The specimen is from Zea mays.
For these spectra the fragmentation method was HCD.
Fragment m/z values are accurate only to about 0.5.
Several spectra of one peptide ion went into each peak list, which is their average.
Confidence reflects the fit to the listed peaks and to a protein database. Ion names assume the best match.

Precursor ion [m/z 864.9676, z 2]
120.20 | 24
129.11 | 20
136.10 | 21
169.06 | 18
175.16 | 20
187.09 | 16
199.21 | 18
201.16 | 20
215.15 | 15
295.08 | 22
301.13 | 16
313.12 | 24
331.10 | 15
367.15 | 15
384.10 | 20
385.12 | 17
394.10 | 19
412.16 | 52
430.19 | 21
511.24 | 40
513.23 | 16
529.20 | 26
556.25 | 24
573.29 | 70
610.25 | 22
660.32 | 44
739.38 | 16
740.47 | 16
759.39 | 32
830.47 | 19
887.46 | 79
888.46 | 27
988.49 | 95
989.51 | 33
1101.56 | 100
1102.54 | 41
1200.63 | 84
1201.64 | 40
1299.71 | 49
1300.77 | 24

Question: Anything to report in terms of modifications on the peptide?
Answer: None.

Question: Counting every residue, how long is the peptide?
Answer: Peptide length = 18 residues.

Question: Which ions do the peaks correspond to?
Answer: y1 175.16 | y5 573.29 | y6 660.32 | y7 759.39 | y8 830.47 | y9 887.46 | y10 988.49 | y11 1101.56 | y12 1200.63 | y13 1299.71 | b2 187.09 | b4 331.10 | b5 430.19 | b6 529.20 | y5-NH3 556.25 | b2-H2O 169.06 | b4-H2O 313.12 | b5-H2O 412.16 | b6-H2O 511.24 | b7-H2O 610.25 | immonium F 120.20 | y9 13C 888.46 | y10 13C 989.51 | y11 13C 1102.54 | y12 13C 1201.64 | y13 13C 1300.77

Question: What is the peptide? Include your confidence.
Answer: EGGSVVVLTGAVSPPGFR [very high, 99%]

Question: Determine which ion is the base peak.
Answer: m/z 1101.56 corresponds to y11, i.e. the last 11 residues (LTGAVSPPGFR), charge 1+.

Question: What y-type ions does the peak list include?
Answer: y1, y5, y6, y7, y8, y9, y10, y11, y12 and y13.